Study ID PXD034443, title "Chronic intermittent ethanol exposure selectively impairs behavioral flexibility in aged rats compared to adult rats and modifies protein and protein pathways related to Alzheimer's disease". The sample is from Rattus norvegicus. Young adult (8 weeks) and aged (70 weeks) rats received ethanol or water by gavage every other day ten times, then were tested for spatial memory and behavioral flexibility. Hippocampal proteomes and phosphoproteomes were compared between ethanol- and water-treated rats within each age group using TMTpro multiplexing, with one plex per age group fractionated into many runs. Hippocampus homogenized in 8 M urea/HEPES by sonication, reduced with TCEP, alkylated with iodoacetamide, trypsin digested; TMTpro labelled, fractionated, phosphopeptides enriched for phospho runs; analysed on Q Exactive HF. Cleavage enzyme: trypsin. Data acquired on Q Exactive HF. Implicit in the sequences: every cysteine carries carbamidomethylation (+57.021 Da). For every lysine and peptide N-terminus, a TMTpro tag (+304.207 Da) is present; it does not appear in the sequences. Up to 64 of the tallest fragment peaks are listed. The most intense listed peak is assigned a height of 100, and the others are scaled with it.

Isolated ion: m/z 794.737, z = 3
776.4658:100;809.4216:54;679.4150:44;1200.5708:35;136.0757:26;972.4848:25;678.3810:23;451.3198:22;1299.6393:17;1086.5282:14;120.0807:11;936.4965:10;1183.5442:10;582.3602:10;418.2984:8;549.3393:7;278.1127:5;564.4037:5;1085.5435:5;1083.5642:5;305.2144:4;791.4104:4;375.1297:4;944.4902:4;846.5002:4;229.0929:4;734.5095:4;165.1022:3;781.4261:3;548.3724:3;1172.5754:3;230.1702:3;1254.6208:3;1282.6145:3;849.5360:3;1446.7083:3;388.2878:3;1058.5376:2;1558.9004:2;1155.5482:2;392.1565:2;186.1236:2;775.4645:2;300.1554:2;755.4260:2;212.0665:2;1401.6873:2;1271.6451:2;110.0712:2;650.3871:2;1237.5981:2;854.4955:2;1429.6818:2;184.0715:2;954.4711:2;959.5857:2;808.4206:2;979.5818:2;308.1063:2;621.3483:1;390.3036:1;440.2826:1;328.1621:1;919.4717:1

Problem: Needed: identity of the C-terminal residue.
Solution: K (lysine).

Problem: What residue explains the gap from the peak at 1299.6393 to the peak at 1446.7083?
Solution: The residue mass of phenylalanine (F) is 147.0684, which matches the gap of 147.0690.

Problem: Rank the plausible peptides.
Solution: LMEMYNNVFCPPMK
Chance of being right: 0.99

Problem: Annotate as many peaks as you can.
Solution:
mz,ion
120.0807,F immonium
136.0757,Y immonium
229.0929,NN internal
278.1127,YN internal
305.2144,intact tag
308.1063,FC internal
328.1621,NNV internal
390.3036,a1
392.1565,YNN internal
418.2984,b1
451.3198,y1
549.3393,b2
582.3602,y2
650.3871,a3
678.3810,b3
679.4150,y3
776.4658,y4
781.4261,a4
791.4104,b4-H2O
809.4216,b4
919.4717,y5-NH3
936.4965,y5
944.4902,a5
954.4711,b5-H2O
972.4848,b5
1058.5376,a6
1083.5642,y6
1086.5282,b6
1172.5754,a7
1183.5442,b7-NH3
1200.5708,b7
1271.6451,a8
1282.6145,b8-NH3
1299.6393,b8
1429.6818,b9-NH3
1446.7083,b9